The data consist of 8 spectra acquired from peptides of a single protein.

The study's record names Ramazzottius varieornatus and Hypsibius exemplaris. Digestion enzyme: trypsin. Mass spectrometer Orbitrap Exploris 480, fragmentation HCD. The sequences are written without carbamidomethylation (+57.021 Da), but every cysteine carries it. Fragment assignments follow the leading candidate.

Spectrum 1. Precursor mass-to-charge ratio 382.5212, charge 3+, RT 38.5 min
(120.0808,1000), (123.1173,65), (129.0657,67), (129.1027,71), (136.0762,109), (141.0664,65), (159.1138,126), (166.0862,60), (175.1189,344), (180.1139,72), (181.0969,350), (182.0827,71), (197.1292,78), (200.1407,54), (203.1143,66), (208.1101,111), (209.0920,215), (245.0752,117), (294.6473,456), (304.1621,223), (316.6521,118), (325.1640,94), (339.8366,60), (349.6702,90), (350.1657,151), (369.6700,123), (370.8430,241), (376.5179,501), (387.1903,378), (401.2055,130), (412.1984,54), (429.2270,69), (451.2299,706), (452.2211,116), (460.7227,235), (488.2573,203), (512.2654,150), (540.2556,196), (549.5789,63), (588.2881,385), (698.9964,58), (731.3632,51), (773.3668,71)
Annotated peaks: 175.12 (y(1)+) | 304.16 (y(2)+) | 451.23 (y(3)+) | 588.29 (y(4)+) | 294.65 (y(4)++) | 773.37 (y(6)+) | 387.19 (y(6)++) | 460.72 (y(7)++) | 339.84 (y(8)+++) | 349.67 (y(5)-H2O++) | 350.17 (y(5)-NH3++) | 208.11 (b(2)-H2O+) | 209.09 (b(2)-NH3+) | 412.20 (b(4)-H2O+) | 540.26 (b(5)-H2O+) | 376.52 (precursor-H2O+++) | 120.08 (imm F)
Proposed peptide: QPFGQHFER (very high)

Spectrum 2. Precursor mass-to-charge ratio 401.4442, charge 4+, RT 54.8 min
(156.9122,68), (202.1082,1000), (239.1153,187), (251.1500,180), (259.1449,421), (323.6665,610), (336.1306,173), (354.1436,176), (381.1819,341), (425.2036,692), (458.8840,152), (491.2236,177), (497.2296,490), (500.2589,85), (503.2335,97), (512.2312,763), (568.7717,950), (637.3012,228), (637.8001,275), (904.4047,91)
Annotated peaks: 259.14 (y(4)++) | 323.67 (y(5)++) | 381.18 (y(6)++) | 512.23 (y(8)++) | 568.77 (y(9)++) | 637.30 (y(10)++) | 425.20 (y(10)+++) | 458.88 (y(11)+++) | 497.23 (y(12)+++) | 500.26 (y(4)-NH3+) | 239.12 (TH internal) | 251.15 (HL internal) | 336.13 (DTH-H2O internal) | 354.14 (DTH internal) | 637.80 (y(10)++ isotope)
Proposed peptide: IDTHLFDDEGRER (very high)

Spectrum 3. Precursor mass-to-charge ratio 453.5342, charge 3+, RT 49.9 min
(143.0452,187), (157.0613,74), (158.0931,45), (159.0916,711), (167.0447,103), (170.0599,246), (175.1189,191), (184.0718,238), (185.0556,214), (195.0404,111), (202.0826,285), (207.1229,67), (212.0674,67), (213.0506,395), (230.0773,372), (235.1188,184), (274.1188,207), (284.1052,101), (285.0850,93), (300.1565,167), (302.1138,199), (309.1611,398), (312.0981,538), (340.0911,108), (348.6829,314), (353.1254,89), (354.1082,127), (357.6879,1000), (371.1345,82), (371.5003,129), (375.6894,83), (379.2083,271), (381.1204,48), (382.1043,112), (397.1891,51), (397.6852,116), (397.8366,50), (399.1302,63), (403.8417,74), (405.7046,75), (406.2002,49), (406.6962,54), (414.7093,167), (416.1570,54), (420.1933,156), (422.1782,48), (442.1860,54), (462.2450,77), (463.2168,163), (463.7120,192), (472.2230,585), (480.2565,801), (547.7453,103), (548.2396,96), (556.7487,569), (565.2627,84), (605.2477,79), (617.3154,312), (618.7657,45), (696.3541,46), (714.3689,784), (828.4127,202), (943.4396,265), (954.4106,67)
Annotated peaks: 175.12 (y(1)+) | 379.21 (y(3)+) | 480.26 (y(4)+) | 617.32 (y(5)+) | 309.16 (y(5)++) | 714.37 (y(6)+) | 357.69 (y(6)++) | 828.41 (y(7)+) | 414.71 (y(7)++) | 943.44 (y(8)+) | 472.22 (y(8)++) | 565.26 (y(9)++) | 230.08 (b(2)+) | 416.16 (b(3)+) | 158.09 (y(1)-NH3+) | 462.25 (y(4)-H2O+) | 300.16 (y(5)-H2O++) | 696.35 (y(6)-H2O+) | 348.68 (y(6)-H2O++) | 405.70 (y(7)-H2O++) | 406.20 (y(7)-NH3++) | 463.22 (y(8)-H2O++) | 463.71 (y(8)-NH3++) | 556.75 (y(9)-NH3++) | 212.07 (b(2)-H2O+) | 213.05 (b(2)-NH3+) | 399.13 (b(3)-NH3+) | 202.08 (a(2)+) | 207.12 (PH-CO internal) | 235.12 (PH internal) | 274.12 (DW-CO internal) | 302.11 (DW internal) | 159.09 (imm W)
Proposed peptide: NDWDNPHTGFR (very high)

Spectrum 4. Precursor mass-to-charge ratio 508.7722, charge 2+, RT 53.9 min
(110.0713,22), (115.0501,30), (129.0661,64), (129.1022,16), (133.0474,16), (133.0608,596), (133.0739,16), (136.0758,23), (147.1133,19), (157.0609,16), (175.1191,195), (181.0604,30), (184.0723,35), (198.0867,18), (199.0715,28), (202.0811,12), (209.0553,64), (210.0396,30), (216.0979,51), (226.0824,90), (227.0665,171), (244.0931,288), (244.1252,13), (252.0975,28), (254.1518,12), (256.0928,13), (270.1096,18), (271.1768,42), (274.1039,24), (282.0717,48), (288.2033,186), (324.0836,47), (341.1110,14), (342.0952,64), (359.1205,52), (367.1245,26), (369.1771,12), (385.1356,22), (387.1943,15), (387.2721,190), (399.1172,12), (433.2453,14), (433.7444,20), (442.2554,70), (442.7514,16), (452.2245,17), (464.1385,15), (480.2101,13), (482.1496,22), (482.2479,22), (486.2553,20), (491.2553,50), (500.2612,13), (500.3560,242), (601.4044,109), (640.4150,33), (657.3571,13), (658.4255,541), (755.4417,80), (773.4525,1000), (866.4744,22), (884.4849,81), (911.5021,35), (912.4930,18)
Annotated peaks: 175.12 (y(1)+) | 288.20 (y(2)+) | 387.27 (y(3)+) | 500.36 (y(4)+) | 601.40 (y(5)+) | 658.43 (y(6)+) | 773.45 (y(7)+) | 244.09 (b(2)+) | 359.12 (b(3)+) | 271.18 (y(2)-NH3+) | 640.42 (y(6)-H2O+) | 755.44 (y(7)-H2O+) | 884.48 (y(8)-NH3+) | 442.26 (y(8)-H2O++) | 226.08 (b(2)-H2O+) | 227.07 (b(2)-NH3+) | 341.11 (b(3)-H2O+) | 342.10 (b(3)-NH3+) | 399.12 (b(4)-NH3+) | 216.10 (a(2)+) | 500.26 (precursor-NH3++) | 256.09 (DGT-H2O internal) | 274.10 (DGT internal)
Proposed peptide: DQDGTLVIR (very high)

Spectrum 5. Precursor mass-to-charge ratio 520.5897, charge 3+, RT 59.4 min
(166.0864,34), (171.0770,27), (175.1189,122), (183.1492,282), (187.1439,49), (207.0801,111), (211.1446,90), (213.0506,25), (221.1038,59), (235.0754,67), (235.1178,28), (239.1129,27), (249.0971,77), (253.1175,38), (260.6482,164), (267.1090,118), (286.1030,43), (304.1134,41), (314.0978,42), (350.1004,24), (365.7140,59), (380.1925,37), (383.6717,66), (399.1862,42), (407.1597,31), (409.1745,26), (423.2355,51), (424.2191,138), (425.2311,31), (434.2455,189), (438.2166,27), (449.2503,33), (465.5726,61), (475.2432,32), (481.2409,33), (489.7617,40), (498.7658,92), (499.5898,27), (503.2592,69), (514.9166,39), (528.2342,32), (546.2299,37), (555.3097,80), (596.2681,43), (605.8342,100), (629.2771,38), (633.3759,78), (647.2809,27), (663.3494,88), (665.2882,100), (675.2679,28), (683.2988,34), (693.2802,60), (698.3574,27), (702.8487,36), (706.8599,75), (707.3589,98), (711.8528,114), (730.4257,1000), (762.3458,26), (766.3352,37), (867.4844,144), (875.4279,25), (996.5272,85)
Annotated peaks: 175.12 (y(1)+) | 423.24 (y(3)+) | 260.65 (y(4)++) | 633.38 (y(5)+) | 730.43 (y(6)+) | 365.71 (y(6)++) | 867.48 (y(7)+) | 434.25 (y(7)++) | 996.53 (y(8)+) | 498.77 (y(8)++) | 555.31 (y(9)++) | 605.83 (y(10)++) | 663.35 (y(11)++) | 706.86 (y(12)++) | 235.08 (b(2)+) | 350.10 (b(3)+) | 693.28 (b(6)+) | 503.26 (y(4)-NH3+) | 489.76 (y(8)-H2O++) | 171.08 (b(2)-CH4SO+) | 286.10 (b(3)-CH4SO+) | 629.28 (b(6)-CH4SO+) | 675.27 (b(6)-H2O+) | 766.34 (b(7)-CH4SO+) | 207.08 (a(2)+) | 514.92 (precursor-NH3+++) | 183.15 (PI-CO internal) | 211.14 (PI internal) | 235.12 (HP internal) | 239.11 (EH-CO internal) | 249.10 (EH-H2O internal) | 267.11 (EH internal) | 304.11 (SDT internal) | 380.19 (IEH internal) | 481.24 (TIEH internal) | 707.36 (y(12)++ isotope)
Proposed peptide: M(+15.99)SDTIEHPIPFTR (very high)

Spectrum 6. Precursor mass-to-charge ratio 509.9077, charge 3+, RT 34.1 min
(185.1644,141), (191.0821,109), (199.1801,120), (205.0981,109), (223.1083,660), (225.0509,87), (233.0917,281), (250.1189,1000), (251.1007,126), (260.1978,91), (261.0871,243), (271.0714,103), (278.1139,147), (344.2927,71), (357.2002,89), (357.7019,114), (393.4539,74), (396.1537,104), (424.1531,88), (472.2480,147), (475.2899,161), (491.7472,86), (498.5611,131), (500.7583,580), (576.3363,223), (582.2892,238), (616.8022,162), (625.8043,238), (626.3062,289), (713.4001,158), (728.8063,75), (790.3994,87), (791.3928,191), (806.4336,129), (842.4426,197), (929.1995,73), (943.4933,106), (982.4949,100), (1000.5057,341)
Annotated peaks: 260.20 (y(2)+) | 475.29 (y(4)+) | 576.34 (y(5)+) | 713.40 (y(6)+) | 357.20 (y(6)++) | 842.44 (y(7)+) | 943.49 (y(8)+) | 472.25 (y(8)++) | 1000.51 (y(9)+) | 500.76 (y(9)++) | 582.29 (y(10)++) | 625.80 (y(11)++) | 278.11 (b(2)+) | 982.49 (y(9)-H2O+) | 491.75 (y(9)-H2O++) | 616.80 (y(11)-H2O++) | 261.09 (b(2)-NH3+) | 250.12 (a(2)+) | 626.31 (y(11)++ isotope)
Proposed peptide: NYSYGTEHTSQLK (very high)

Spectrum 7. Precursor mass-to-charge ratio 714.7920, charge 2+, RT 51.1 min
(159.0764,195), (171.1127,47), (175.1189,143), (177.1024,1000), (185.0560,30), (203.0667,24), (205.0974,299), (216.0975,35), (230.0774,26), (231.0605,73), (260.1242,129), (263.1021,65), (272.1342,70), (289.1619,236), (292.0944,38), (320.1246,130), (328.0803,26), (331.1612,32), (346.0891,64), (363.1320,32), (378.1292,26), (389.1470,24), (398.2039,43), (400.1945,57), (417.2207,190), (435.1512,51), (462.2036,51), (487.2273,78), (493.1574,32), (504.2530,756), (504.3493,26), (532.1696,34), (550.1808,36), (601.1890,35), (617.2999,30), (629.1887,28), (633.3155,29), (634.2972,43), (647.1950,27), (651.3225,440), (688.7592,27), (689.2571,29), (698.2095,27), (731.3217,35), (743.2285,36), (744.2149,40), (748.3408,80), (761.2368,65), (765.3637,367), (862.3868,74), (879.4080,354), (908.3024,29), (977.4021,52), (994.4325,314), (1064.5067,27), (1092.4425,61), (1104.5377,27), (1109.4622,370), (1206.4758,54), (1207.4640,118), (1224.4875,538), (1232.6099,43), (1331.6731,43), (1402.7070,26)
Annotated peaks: 175.12 (y(1)+) | 289.16 (y(2)+) | 417.22 (y(3)+) | 504.25 (y(4)+) | 651.32 (y(5)+) | 765.36 (y(6)+) | 879.41 (y(7)+) | 994.43 (y(8)+) | 1109.46 (y(9)+) | 1224.49 (y(10)+) | 205.10 (b(2)+) | 320.12 (b(3)+) | 435.15 (b(4)+) | 550.18 (b(5)+) | 272.13 (y(2)-NH3+) | 400.19 (y(3)-NH3+) | 487.23 (y(4)-NH3+) | 633.32 (y(5)-H2O+) | 634.30 (y(5)-NH3+) | 748.34 (y(6)-NH3+) | 862.39 (y(7)-NH3+) | 977.40 (y(8)-NH3+) | 1092.44 (y(9)-NH3+) | 1206.48 (y(10)-H2O+) | 1207.46 (y(10)-NH3+) | 532.17 (b(5)-H2O+) | 647.20 (b(6)-NH3+) | 761.24 (b(7)-NH3+) | 908.30 (b(8)-NH3+) | 177.10 (a(2)+) | 203.07 (DD-CO internal) | 216.10 (SQ internal) | 230.08 (DN internal) | 231.06 (DD internal) | 263.10 (FD internal) | 346.09 (DDD internal) | 378.13 (FDD internal) | 493.16 (FDDD internal)
Proposed peptide: GFDDDNNFSQNR (very high)

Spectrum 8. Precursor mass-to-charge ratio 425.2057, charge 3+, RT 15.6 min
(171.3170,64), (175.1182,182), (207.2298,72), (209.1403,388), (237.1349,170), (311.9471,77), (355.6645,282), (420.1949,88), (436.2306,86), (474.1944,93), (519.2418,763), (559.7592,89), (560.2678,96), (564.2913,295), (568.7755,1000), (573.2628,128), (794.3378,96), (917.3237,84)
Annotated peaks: 175.12 (y(1)+) | 436.23 (y(3)+) | 564.29 (y(4)+) | 794.34 (y(6)+) | 519.24 (y(8)++) | 568.78 (y(9)++) | 237.13 (b(2)+) | 355.66 (b(6)++) | 560.27 (y(9)-NH3++) | 209.14 (a(2)+) | 474.19 (SRDD internal)
Proposed peptide: HVSRDDQFNR (very high)

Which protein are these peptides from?
Uncharacterized protein (RvY_01002-1, A0A1D1UES0, Ramazzottius varieornatus).

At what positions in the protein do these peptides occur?
GFDDDNNFSQNR (28-39), DQDGTLVIR (89-97), HVSRDDQFNR (256-265), NYSYGTEHTSQLK (484-496), QPFGQHFER (509-517), IDTHLFDDEGRER (547-559), NDWDNPHTGFR (634-644), MSDTIEHPIPFTR (692-704).

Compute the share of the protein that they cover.
Covered: 90 of 1037 residues = 9%.